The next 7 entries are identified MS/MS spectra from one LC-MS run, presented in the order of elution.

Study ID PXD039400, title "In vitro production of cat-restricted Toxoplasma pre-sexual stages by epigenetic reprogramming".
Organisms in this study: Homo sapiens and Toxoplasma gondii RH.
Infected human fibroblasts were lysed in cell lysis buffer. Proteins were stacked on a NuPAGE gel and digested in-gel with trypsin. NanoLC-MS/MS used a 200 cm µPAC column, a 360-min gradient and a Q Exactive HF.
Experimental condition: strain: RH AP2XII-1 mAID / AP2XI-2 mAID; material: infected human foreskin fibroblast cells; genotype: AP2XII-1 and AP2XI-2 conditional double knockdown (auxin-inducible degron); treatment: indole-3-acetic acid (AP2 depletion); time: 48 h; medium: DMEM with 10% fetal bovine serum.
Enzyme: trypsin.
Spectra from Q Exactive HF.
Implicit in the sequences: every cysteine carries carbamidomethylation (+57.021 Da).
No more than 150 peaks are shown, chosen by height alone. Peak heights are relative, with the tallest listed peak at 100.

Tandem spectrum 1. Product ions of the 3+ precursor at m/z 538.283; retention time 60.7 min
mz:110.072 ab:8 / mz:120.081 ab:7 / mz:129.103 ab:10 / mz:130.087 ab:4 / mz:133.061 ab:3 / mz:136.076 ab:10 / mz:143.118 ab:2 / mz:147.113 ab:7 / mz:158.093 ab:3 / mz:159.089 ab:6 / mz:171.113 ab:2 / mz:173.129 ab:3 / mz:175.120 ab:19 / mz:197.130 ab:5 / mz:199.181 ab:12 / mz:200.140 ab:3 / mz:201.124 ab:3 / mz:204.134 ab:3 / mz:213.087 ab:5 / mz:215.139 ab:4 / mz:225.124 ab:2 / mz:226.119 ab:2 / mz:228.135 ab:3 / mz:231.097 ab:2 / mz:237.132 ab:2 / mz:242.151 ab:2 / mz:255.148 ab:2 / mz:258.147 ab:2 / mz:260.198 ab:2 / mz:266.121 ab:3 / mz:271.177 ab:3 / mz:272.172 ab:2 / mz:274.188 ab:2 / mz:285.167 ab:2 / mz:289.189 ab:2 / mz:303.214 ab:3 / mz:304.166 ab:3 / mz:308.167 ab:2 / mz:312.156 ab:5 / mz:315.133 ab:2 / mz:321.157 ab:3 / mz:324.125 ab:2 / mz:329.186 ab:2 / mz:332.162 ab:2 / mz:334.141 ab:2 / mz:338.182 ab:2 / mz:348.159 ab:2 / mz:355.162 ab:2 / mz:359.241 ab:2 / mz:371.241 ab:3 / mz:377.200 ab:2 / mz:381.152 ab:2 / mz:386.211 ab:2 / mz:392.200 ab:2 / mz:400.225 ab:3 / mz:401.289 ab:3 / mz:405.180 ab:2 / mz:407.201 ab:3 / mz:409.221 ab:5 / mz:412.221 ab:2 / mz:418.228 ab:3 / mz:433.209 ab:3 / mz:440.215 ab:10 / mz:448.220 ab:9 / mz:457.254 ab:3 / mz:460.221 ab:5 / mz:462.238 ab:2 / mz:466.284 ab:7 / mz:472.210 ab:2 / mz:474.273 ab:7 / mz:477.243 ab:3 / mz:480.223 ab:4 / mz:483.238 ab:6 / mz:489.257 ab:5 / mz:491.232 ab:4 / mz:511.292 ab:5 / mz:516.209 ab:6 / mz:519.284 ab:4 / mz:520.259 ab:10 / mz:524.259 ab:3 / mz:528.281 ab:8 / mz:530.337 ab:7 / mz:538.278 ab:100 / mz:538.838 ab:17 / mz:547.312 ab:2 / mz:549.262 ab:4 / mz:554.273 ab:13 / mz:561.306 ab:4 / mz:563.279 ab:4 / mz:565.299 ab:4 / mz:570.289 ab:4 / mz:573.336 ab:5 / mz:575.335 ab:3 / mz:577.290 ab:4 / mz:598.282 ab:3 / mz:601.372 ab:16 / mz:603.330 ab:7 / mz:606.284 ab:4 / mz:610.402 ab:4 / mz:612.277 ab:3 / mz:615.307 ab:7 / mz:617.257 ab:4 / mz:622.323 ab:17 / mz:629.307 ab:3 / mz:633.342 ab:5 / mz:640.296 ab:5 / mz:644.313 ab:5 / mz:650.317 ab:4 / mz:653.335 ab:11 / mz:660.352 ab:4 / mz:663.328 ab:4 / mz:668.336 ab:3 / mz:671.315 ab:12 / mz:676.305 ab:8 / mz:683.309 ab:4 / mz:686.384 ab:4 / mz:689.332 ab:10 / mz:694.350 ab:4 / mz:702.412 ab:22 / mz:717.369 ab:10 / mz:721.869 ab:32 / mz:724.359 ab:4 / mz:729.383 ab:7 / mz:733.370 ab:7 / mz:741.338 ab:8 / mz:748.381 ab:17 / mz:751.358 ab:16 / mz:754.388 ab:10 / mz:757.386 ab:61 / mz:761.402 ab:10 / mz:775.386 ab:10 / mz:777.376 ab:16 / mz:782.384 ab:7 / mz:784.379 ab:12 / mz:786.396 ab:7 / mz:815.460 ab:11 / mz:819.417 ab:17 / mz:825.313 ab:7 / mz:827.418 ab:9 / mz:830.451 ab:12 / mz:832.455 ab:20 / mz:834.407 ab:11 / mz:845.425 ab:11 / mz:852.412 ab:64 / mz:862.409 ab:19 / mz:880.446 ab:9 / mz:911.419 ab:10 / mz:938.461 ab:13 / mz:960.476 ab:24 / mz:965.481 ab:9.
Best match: VAGRPGDEETAELLR
Confidence in the match: very strong
Peaks accounted for:
m/z 757.39: y14++
m/z 721.87: y13++
m/z 702.41: y6
m/z 175.12: y1
m/z 748.38: y14-H2O++
m/z 601.37: y5
m/z 653.34: b7
m/z 911.42: b9
m/z 754.39: a8
m/z 782.38: b8
m/z 615.31: y11++
m/z 530.34: y4
m/z 663.33: b13++
m/z 401.29: y3
m/z 158.09: y1-NH3
m/z 228.14: b3
m/z 200.14: a3
m/z 271.18: y2-NH3
m/z 171.11: b2
m/z 143.12: a2
m/z 285.17: AGR internal

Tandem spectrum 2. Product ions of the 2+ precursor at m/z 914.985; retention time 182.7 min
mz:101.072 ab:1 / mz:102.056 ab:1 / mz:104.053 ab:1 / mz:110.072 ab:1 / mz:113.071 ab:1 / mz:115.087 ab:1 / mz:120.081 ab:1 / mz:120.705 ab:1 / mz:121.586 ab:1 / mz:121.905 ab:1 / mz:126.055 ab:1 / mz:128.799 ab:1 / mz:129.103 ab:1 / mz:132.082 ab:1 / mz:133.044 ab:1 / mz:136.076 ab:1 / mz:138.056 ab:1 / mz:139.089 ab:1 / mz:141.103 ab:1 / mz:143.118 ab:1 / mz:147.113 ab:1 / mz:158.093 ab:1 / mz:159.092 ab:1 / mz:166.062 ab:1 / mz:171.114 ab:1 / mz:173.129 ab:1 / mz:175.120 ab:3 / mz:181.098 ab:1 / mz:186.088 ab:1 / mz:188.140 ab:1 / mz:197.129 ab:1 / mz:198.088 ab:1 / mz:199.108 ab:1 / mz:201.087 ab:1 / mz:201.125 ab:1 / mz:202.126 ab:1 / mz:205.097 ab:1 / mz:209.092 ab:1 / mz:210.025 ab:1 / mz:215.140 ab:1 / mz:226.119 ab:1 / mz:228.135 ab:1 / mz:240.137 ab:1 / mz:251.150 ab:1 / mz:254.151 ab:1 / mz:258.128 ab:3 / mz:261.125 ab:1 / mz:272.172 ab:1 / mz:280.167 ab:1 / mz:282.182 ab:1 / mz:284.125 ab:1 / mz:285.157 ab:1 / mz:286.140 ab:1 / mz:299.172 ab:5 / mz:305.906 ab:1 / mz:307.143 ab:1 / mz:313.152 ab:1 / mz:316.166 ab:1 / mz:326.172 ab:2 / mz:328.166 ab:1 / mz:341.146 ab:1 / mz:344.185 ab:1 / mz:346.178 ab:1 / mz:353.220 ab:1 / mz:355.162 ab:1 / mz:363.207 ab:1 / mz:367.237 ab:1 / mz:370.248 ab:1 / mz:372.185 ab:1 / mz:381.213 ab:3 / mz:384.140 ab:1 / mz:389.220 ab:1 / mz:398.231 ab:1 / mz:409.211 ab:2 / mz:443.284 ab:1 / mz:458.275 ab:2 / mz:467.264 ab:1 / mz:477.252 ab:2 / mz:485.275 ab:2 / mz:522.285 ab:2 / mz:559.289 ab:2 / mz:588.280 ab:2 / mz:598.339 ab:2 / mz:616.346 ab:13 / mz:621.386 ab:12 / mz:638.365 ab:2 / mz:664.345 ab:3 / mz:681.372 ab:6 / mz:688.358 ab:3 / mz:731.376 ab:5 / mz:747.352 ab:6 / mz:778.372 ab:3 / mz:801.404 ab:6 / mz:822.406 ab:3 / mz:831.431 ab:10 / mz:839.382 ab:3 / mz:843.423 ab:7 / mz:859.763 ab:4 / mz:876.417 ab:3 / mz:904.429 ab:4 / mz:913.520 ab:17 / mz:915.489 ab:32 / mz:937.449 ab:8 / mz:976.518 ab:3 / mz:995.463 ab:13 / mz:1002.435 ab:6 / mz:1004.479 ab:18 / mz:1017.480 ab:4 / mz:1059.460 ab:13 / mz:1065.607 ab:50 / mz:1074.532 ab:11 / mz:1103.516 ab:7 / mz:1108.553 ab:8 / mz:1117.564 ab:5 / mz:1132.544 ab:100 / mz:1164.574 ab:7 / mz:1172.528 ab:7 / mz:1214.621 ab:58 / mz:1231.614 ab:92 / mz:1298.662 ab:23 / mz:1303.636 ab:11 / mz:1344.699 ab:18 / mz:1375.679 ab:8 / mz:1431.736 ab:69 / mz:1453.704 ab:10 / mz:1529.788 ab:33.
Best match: LGQVSIVGACLDQVVDR
Confidence in the match: very strong
Peaks accounted for:
m/z 1132.54: y10
m/z 1231.61: y11
m/z 1431.74: y13
m/z 1004.48: y8
m/z 1344.70: y12
m/z 616.35: y5
m/z 299.17: b3
m/z 731.38: y6
m/z 175.12: y1
m/z 381.21: b4-NH3
m/z 664.35: y12-NH3++
m/z 485.28: b5
m/z 598.34: y5-H2O
m/z 467.26: b5-H2O
m/z 285.16: GQV internal
m/z 228.14: QV internal
m/z 389.22: y3
m/z 171.11: b2
m/z 201.13: SI internal
m/z 372.19: y3-NH3
m/z 173.13: SI-CO internal
m/z 101.07: Imm-Q
m/z 186.09: GQ internal
m/z 158.09: y1-NH3
m/z 143.12: a2
m/z 202.13: SI internal isotope
m/z 133.04: Imm-C(cam)

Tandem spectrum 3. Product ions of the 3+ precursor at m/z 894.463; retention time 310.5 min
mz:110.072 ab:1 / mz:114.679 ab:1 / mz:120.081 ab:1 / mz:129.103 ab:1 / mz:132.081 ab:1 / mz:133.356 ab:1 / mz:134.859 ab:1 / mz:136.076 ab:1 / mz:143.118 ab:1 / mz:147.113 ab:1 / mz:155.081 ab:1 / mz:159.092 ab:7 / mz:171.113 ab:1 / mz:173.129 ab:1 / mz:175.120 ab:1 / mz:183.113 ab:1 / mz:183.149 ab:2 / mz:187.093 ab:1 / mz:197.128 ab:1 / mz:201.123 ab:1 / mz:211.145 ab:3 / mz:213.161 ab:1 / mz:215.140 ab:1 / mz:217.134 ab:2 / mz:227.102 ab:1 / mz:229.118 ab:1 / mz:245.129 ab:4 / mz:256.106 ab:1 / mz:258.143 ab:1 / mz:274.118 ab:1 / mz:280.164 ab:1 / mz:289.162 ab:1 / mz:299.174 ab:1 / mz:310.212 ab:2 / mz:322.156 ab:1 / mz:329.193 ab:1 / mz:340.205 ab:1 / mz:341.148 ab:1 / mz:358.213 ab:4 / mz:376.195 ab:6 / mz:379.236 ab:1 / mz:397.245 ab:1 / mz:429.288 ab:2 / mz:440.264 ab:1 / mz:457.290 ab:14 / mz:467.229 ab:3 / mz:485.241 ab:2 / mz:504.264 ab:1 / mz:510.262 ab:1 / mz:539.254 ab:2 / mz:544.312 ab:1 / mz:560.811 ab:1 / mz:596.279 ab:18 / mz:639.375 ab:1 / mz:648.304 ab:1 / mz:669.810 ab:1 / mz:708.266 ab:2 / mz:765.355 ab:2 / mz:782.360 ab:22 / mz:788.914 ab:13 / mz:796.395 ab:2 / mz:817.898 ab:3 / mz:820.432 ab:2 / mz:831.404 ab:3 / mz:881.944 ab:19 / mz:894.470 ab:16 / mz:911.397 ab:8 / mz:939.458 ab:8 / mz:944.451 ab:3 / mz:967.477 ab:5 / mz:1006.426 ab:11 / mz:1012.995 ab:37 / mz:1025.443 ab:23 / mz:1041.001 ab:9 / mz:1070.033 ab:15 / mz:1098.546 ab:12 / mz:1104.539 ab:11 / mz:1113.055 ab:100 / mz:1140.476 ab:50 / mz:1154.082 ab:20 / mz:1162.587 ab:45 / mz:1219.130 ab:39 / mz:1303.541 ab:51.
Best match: FPLVSIFDADRLPENFFTDGRPK
Confidence in the match: strong
Peaks accounted for:
m/z 1113.06: b19++
m/z 1162.59: y20++
m/z 1219.13: y21++
m/z 1013.00: y17++
m/z 1154.08: y20-NH3++
m/z 881.94: y15++
m/z 457.29: y4
m/z 788.91: y13++
m/z 1104.54: b19-NH3++
m/z 939.46: y16++
m/z 358.21: b3
m/z 245.13: b2
m/z 211.15: PL internal
m/z 820.43: y7
m/z 217.13: a2
m/z 183.15: PL-CO internal
m/z 310.21: PLV internal
m/z 120.08: Imm-F
m/z 544.31: b5
m/z 440.26: y4-NH3
m/z 397.25: PLVS internal
m/z 340.21: b3-H2O
m/z 129.10: y1-H2O
m/z 341.15: PEN internal
m/z 147.11: y1
m/z 213.16: LV internal
m/z 227.10: PE internal
m/z 201.12: SI internal
m/z 183.11: SI-H2O internal
m/z 173.13: SI-CO internal

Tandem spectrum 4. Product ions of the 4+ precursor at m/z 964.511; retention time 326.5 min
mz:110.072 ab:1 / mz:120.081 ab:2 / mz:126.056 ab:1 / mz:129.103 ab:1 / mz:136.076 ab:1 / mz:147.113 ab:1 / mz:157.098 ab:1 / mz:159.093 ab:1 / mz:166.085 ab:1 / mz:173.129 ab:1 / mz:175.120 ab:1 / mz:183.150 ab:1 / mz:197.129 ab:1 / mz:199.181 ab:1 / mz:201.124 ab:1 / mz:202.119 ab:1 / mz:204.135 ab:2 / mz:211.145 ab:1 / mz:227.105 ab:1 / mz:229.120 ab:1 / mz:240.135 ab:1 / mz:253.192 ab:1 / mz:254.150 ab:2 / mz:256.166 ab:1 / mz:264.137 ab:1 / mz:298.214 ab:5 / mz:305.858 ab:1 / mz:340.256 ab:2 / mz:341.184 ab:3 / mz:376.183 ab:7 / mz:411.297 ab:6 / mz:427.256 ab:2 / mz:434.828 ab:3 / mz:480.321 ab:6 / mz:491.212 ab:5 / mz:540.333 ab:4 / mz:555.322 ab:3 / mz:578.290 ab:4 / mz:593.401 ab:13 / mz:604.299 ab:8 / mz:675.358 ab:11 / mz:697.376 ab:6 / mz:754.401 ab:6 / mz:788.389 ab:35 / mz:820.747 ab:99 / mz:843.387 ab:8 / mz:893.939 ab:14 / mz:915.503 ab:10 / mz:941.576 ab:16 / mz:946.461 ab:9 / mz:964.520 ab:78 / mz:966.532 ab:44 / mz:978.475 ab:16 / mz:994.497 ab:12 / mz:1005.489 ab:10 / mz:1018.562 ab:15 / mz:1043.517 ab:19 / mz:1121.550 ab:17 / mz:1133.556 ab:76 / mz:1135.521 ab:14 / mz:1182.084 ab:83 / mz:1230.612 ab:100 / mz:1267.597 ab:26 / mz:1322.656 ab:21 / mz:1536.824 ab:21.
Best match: LALLLESLSASLPSPPPVFHPQASHSSLSSSILDGDGK
Confidence in the match: strong
Peaks accounted for:
m/z 1230.61: y24++
m/z 820.75: y24+++
m/z 1182.08: y23++
m/z 1133.56: y22++
m/z 788.39: y23+++
m/z 1322.66: y26++
m/z 978.48: y10
m/z 675.36: PPPVFH internal
m/z 604.30: y6
m/z 376.18: y4
m/z 411.30: b4
m/z 298.21: b3
m/z 491.21: y5
m/z 204.14: y2
m/z 120.08: Imm-F
m/z 201.12: SL internal
m/z 183.15: LP-CO internal
m/z 211.15: LP internal
m/z 147.11: y1
m/z 129.10: y1-H2O
m/z 229.12: LD internal
m/z 173.13: SL-CO internal
m/z 197.13: PV internal
m/z 110.07: Imm-H

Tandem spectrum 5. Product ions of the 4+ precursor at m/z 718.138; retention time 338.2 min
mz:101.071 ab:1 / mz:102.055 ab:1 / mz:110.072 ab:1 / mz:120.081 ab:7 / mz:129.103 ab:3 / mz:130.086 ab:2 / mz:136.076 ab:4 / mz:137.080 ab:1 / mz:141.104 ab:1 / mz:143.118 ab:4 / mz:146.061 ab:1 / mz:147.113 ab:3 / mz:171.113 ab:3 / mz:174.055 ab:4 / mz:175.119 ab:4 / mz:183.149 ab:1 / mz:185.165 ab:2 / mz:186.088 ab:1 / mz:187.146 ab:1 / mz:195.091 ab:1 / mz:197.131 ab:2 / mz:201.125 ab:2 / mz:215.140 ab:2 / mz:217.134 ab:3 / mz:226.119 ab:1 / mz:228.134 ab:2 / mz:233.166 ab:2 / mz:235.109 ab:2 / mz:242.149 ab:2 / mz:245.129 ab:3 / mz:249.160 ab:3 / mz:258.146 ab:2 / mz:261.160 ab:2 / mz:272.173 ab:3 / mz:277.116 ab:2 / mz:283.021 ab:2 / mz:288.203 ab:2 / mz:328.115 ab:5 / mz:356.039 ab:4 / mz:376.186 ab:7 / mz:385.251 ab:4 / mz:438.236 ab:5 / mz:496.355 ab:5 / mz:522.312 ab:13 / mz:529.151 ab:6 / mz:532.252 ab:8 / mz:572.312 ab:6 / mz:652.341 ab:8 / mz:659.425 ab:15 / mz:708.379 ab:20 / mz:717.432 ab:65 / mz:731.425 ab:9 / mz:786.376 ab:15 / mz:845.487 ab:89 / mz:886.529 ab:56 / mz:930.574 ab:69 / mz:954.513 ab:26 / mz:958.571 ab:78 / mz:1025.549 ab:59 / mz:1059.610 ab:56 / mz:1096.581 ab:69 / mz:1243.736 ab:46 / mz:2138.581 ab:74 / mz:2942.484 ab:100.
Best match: RLLIYEGLVSAQDSEVAAFVADHLPR
Confidence in the match: strong
Peaks accounted for:
m/z 845.49: b7
m/z 958.57: b8
m/z 1096.58: y10
m/z 930.57: a8
m/z 1025.55: y9
m/z 954.51: y8
m/z 708.38: y6
m/z 659.43: b5
m/z 522.31: y4
m/z 120.08: Imm-F
m/z 496.36: b4
m/z 136.08: Imm-Y
m/z 143.12: GL-CO internal
m/z 385.25: y3
m/z 175.12: y1
m/z 171.11: GL internal
m/z 272.17: y2
m/z 242.15: VAA internal
m/z 258.15: VSA internal
m/z 110.07: Imm-H
m/z 102.06: Imm-E
m/z 101.07: Imm-Q
m/z 137.08: Imm-Y isotope

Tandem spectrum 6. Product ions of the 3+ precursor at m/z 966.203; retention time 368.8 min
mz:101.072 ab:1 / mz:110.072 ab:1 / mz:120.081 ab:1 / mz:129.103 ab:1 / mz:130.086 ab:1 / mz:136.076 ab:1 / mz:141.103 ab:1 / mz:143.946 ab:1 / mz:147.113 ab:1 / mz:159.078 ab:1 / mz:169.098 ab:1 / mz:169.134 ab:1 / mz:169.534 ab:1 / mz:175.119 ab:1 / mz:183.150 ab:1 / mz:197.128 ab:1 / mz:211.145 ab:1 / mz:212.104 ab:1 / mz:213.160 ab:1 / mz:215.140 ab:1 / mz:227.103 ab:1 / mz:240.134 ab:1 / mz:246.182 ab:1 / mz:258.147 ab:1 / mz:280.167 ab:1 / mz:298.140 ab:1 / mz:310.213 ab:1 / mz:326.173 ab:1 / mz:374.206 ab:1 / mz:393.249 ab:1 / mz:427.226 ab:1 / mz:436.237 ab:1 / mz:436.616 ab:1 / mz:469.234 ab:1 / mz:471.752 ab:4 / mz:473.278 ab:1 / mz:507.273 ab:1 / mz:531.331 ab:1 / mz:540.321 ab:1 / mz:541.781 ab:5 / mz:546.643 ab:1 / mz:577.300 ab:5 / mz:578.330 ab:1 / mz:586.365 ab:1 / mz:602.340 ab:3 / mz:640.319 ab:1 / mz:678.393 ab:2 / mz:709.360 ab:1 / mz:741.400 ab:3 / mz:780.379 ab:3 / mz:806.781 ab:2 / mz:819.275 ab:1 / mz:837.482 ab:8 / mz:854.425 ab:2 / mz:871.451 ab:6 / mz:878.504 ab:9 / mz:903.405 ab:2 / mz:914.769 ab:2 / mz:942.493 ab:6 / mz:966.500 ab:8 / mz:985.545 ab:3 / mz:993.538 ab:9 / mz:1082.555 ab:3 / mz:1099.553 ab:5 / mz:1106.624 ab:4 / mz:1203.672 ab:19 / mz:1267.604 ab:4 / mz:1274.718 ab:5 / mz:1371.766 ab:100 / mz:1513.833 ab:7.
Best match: VLPLYPEASLAASAAAPAPLDSLFASVVR
Confidence in the match: strong
Peaks accounted for:
m/z 1371.77: y13
m/z 1203.67: y11
m/z 993.54: y9
m/z 878.50: y8
m/z 1513.83: y15
m/z 1274.72: y12
m/z 1106.62: y10
m/z 602.34: y11++
m/z 678.39: y6
m/z 374.21: PLY internal
m/z 586.37: b5
m/z 211.15: LP internal
m/z 531.33: y5
m/z 326.17: PLD internal
m/z 183.15: LP-CO internal
m/z 310.21: b3
m/z 120.08: Imm-F
m/z 227.10: PE internal
m/z 169.10: AP internal
m/z 240.13: AAP internal
m/z 298.14: PEA internal
m/z 175.12: y1
m/z 213.16: b2
m/z 258.15: ASV internal
m/z 141.10: AP-CO internal
m/z 136.08: Imm-Y
m/z 159.08: AS internal

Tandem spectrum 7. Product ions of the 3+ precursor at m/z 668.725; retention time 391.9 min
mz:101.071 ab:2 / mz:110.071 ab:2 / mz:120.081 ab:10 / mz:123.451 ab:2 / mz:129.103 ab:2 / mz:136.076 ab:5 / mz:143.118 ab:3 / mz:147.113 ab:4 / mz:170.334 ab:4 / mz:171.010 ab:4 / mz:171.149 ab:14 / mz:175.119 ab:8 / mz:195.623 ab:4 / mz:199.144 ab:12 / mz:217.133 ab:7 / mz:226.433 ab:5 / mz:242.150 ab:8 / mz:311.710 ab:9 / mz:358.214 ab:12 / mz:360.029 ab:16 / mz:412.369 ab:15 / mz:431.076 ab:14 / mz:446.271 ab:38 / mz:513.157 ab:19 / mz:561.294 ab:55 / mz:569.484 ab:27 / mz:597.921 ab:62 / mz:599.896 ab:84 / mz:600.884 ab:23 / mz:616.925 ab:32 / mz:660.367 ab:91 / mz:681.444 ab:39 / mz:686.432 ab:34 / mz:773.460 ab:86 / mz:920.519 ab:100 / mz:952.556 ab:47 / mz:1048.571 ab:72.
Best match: VVLSSPFLLQFLVDTVAR
Confidence in the match: strong
Peaks accounted for:
m/z 920.52: y8
m/z 660.37: y6
m/z 773.46: y7
m/z 1048.57: y9
m/z 561.29: y5
m/z 446.27: y4
m/z 171.15: a2
m/z 199.14: b2
m/z 358.21: PFL internal
m/z 120.08: Imm-F
m/z 175.12: y1
m/z 242.15: LQ internal
m/z 101.07: Imm-Q